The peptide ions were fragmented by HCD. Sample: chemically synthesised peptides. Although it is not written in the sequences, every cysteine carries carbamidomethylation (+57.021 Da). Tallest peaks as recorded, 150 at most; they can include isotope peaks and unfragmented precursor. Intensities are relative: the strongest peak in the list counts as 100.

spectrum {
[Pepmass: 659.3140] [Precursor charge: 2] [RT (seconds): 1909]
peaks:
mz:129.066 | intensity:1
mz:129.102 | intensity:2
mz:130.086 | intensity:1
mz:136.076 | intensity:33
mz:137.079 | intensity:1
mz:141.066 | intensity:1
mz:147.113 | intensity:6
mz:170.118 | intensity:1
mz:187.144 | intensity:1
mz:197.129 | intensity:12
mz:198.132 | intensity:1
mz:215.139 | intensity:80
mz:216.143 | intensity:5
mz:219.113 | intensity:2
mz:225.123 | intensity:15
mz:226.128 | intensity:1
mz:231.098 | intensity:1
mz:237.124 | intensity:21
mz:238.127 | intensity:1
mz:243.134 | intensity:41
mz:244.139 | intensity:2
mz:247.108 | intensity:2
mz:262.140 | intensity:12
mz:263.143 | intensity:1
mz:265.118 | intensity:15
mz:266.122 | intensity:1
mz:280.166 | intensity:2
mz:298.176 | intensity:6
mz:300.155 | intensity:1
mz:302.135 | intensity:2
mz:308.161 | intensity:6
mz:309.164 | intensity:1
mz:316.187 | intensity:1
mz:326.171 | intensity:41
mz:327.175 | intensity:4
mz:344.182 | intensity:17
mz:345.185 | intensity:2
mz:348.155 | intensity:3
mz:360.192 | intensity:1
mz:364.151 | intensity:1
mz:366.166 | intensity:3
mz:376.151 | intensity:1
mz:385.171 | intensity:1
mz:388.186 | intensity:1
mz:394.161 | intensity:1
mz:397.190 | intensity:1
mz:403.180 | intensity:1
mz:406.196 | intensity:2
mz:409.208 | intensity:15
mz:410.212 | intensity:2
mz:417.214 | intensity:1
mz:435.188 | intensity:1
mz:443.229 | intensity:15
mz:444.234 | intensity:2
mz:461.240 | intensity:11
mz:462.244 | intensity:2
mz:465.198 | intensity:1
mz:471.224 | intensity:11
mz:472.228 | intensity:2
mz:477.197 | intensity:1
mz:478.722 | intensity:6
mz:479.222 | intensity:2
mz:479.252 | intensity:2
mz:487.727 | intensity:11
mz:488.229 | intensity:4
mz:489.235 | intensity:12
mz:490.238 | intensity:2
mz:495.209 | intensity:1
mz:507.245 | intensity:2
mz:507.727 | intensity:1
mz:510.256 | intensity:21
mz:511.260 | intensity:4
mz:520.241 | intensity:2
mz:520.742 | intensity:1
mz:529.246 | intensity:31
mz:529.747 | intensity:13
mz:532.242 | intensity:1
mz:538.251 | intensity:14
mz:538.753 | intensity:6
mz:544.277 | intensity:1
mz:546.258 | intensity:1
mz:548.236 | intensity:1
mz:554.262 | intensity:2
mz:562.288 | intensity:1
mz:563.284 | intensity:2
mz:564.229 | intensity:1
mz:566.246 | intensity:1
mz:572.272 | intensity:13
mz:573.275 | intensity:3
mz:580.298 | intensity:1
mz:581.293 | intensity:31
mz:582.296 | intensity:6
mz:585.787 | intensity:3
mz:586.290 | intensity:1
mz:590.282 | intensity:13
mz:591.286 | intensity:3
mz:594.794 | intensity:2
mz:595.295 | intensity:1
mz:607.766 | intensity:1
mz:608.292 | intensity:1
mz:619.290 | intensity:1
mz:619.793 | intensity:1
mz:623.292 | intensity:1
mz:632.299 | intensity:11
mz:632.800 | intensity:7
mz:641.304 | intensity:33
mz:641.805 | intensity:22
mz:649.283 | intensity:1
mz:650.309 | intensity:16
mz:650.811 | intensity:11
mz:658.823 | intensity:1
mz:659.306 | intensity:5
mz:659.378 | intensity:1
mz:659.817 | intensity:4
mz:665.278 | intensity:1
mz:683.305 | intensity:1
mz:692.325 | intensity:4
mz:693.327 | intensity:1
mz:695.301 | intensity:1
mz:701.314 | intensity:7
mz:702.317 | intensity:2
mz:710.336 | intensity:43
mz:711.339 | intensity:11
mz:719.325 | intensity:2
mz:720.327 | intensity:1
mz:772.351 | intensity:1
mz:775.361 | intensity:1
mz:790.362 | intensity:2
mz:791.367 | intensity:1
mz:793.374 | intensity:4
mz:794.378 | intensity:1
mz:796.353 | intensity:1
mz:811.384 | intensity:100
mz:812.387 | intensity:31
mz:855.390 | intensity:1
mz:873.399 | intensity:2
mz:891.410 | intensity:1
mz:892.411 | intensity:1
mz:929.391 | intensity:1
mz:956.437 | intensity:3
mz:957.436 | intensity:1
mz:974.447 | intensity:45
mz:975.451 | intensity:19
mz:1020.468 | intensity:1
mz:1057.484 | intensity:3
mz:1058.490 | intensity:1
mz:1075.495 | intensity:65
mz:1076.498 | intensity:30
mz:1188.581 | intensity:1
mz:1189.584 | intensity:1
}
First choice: ELTYTEATFDK, 99%
Modifications: none | Calculated monoisotopic mass: 1316.6136 Da | Explained intensity: 81% | Bonds covered: 10 of 10 | Residues the ladder does not order: none
Peak annotations:
147.113  y1 +K
262.140  y2 +D
409.208  y3 +F
510.256  y4 +T
581.293  y5 +A
710.336  y6 +E
811.384  y7 +T
406.196  y7++
974.447  y8 +Y
487.727  y8++
1075.495  y9 +T
538.251  y9++
1188.581  y10 +L
594.794  y10++
243.134  b2 +EL
344.182  b3 +T
507.245  b4 +Y
608.292  b5 +T
129.102  y1-H2O
130.086  y1-NH3
563.284  y5-H2O
692.325  y6-H2O
793.374  y7-H2O
397.190  y7-H2O++
956.437  y8-H2O
478.722  y8-H2O++
1057.484  y9-H2O
529.246  y9-H2O++
585.787  y10-H2O++
225.123  b2-H2O
326.171  b3-H2O
489.235  b4-H2O
590.282  b5-H2O
719.325  b6-H2O
790.362  b7-H2O
891.410  b8-H2O
215.139  a2
316.187  a3
479.252  a4
580.298  a5
650.309  p-H2O++
231.098  int(TE)
237.124  int(TY-CO)
247.108  int(TY-H2O)
265.118  int(TY)
302.135  int(TEA)
348.155  int(TYT-H2O)
364.151  int(TFD)
366.166  int(TYT)
376.151  int(YTE-H2O)
394.161  int(YTE)
403.180  int(TEAT)
435.188  int(ATFD)
465.198  int(YTEA)
495.209  int(TYTE)
136.076  imm. Y
137.079  imm. Y M+1
216.143  a2 M+1
226.128  b2-H2O M+1
238.127  int(TY-CO) M+1
244.139  b2 M+1
263.143  y2 M+1
266.122  int(TY) M+1
327.175  b3-H2O M+1
345.185  b3 M+1
410.212  y3 M+1
479.222  y8-H2O++ M+1
488.229  y8++ M+1
490.238  b4-H2O M+1
511.260  y4 M+1
529.747  y9-H2O++ M+1
538.753  y9++ M+1
582.296  y5 M+1
586.290  y10-H2O++ M+1
591.286  b5-H2O M+1
595.295  y10++ M+1
650.811  p-H2O++ M+1
693.327  y6-H2O M+1
711.339  y6 M+1
720.327  b6-H2O M+1
791.367  b7-H2O M+1
794.378  y7-H2O M+1
812.387  y7 M+1
892.411  b8-H2O M+1
957.436  y8-H2O M+1
975.451  y8 M+1
1058.490  y9-H2O M+1
1076.498  y9 M+1
1189.584  y10 M+1